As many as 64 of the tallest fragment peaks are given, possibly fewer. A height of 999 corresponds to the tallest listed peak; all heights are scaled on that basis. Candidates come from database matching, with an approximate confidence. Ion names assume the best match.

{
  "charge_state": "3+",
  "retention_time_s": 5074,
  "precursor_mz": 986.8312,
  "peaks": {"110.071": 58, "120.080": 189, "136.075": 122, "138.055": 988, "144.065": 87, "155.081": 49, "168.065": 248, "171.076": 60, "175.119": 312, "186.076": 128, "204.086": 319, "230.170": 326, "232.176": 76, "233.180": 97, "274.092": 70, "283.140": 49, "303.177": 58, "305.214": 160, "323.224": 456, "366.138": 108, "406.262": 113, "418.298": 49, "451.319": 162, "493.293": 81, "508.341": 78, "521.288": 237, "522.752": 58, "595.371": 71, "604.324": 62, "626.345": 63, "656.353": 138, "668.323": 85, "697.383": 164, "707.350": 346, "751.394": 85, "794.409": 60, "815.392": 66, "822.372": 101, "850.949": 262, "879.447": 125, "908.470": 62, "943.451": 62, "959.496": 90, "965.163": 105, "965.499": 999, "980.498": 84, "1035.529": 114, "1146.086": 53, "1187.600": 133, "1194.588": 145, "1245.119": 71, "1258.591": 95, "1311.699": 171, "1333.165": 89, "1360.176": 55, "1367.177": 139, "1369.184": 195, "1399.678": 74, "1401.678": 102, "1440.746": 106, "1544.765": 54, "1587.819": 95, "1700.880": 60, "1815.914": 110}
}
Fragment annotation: 120.080 [imm F]; 175.119 [y1]; 303.177 [y2]; 305.214 [whole tag]; 406.262 [b1]; 493.293 [a2]; 521.288 [b2]; 604.324 [b3-CH4SO]; 656.353 [y9++]; 668.323 [b3]; 707.350 [y6]; 751.394 [b4-CH4SO]; 794.409 [y11++]; 815.392 [b4]; 822.372 [y7]; 850.949 [y12++]; 879.447 [b5-CH4SO]; 908.470 [y13++]; 943.451 [b5]; 965.499 [p-CH4SO+++]; 980.498 [b6-CH4SO]; 1146.086 [y17++]; 1194.588 [b8-CH4SO]; 1258.591 [b8]; 1311.699 [y9]; 1440.746 [y10]; 1587.819 [y11]; 1700.880 [y12]; 1815.914 [y13]
Candidates, best first:
- [TMTpro]-TDM[Oxidation]FQTVDLFEGK[TMTpro]DM[Dioxidation]AAVQR | fairly high
Molecular formula: C115[13C]14H206N28[15N]4O42S2; Mass error: -1.4 ppm; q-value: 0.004; From protein: Transgelin (TAGLN, Q01995); Location: 109-128; Precursor neutral mass: 2957.472 Da; Residues whose order the peaks leave open: T6-V7, G12-K13, M15-V18

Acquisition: The analysed material came from Homo sapiens. The digest was prepared with trypsin. Mass spectrometer: Orbitrap Exploris 480. Fragmentation method: HCD.